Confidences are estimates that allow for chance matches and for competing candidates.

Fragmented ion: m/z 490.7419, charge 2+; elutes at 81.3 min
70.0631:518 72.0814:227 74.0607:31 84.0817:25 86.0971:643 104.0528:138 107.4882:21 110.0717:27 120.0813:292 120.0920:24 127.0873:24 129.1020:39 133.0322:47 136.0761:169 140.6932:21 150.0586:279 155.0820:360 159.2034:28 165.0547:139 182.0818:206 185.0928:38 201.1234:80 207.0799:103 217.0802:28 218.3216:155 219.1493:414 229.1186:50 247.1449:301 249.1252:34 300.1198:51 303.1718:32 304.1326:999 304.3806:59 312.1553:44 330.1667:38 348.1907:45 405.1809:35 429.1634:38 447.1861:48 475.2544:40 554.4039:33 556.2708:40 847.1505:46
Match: FVIDTTPGM
ID confidence: 99%
Modified residues: none
Molecular formula: C44H69N9O14S
Error: +0.8 ppm
Matched intensity: 77%
Protein match: Deoxynucleotidyltransferase terminal-interacting protein 2 (DNTTIP2, Q5QJE6)
Location: 489-497
Residues the ladder does not order: F1-V2, I3-D4
Identified fragments:
70.0631  immonium P
72.0814  immonium V
74.0607  immonium T
86.0971  immonium L/I
104.0528  immonium M
120.0813  immonium F
127.0873  int PG-CO
150.0586  y_1
155.0820  int PG
201.1234  int ID-CO
207.0799  y_2
217.0802  int DT
219.1493  a_2
229.1186  int ID
247.1449  b_2
304.1326  y_3
312.1553  int IDT-H2O
330.1667  int IDT
405.1809  y_4
475.2544  b_4

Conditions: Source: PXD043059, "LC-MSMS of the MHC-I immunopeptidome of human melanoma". The origin of the sample is Homo sapiens. The sample: extract: MHC class I immunoprecipitated peptides. These are peptides measured without any protease digest. Spectra from orbitrap.